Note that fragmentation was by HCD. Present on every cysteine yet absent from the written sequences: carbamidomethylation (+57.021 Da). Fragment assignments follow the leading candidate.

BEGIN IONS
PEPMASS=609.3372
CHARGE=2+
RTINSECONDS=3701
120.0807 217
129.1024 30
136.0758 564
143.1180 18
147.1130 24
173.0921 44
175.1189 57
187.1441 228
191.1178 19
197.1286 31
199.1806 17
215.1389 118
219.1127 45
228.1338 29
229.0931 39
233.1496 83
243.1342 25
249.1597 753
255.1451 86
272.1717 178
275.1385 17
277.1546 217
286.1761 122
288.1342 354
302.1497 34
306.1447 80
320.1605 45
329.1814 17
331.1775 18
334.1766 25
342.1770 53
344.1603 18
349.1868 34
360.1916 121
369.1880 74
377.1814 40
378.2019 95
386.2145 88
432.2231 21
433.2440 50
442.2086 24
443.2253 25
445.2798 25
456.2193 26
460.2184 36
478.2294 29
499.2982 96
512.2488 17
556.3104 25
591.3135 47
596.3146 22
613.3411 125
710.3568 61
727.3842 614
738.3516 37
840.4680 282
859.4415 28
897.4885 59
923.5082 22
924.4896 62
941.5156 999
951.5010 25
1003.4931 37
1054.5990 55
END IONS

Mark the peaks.
- imm. Y, 136.08
- y1+, 175.12
- int(IT-CO), 187.14
- int(IT-H2O), 197.13
- int(IT), 215.14
- int(IN), 228.13
- int(NN), 229.09
- a2+, 249.16
- y2-NH3+, 255.15
- y2+, 272.17
- b2+, 277.15
- int(TIN), 329.18
- int(INN), 342.18
- b3-H2O+, 360.19
- y3-NH3+, 369.19
- b3+, 378.20
- y3+, 386.21
- int(TINN), 443.23
- int(NNLN), 456.22
- y4+, 499.30
- y5-NH3+, 596.31
- y5+, 613.34
- y6-NH3+, 710.36
- y6+, 727.38
- y7+, 840.47
- y8-H2O+, 923.51
- y8-NH3+, 924.49
- y8+, 941.52
- y9+, 1054.60

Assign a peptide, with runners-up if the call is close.
YITINNLNPR - 99%

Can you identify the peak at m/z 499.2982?
m/z 499.2982, ion y4+, the last 4 residues (LNPR), charge 1+.

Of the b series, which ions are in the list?
b2 and b3.

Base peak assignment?
For m/z 941.5156, the assignment is y8+: the last 8 residues (TINNLNPR), charge 1+.